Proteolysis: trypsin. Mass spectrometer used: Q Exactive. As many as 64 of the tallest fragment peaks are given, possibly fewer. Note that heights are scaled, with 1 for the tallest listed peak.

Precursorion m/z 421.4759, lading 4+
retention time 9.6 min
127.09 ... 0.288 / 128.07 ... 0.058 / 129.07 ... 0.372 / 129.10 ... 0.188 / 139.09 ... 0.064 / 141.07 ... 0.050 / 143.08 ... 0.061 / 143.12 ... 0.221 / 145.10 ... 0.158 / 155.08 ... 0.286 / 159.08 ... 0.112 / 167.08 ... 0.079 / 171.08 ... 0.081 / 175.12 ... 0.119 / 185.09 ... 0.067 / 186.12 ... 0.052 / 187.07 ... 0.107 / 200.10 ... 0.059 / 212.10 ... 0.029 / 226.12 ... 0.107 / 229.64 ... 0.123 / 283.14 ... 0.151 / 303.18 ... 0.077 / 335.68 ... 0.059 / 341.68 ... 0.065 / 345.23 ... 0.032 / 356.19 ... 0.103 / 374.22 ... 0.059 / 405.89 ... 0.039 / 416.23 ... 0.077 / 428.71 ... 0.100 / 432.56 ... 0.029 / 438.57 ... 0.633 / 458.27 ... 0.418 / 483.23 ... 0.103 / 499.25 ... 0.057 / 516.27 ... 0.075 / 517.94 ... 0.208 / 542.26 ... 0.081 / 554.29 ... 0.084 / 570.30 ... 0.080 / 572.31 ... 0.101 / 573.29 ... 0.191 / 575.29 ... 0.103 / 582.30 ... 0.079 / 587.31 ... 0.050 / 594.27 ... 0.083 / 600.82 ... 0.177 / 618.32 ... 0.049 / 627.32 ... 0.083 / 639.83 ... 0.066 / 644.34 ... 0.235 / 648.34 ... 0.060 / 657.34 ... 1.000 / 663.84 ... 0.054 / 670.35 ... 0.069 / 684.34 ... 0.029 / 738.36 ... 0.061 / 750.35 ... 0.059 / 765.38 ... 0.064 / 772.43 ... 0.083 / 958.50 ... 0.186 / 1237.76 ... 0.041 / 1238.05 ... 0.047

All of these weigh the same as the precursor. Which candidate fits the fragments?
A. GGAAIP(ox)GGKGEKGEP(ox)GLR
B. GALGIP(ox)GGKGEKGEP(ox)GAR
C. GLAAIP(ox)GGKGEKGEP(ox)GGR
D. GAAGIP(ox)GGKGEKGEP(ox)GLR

GAAGIP(ox)GGKGEKGEP(ox)GLR (D).

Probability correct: 90%
Annotation:
- y(1), 175.12
- y(3), 345.23
- y(4), 458.27
- y(4)²⁺, 229.64
- y(5), 587.31
- y(6), 644.34
- y(7), 772.43
- y(9), 958.50
- y(11)²⁺, 572.31
- y(12)²⁺, 600.82
- y(13)²⁺, 657.34
- y(13)³⁺, 438.57
- b(2), 129.07
- b(3), 200.10
- y(13)-H2O²⁺, 648.34
- int. AA, 143.08
- int. GE-CO, 159.08
- int. P(ox)G, 171.08
- int. GK, 186.12
- int. GE, 187.07
- int. P(ox)GGK, 356.19
- int. P(ox)GGKGE, 542.26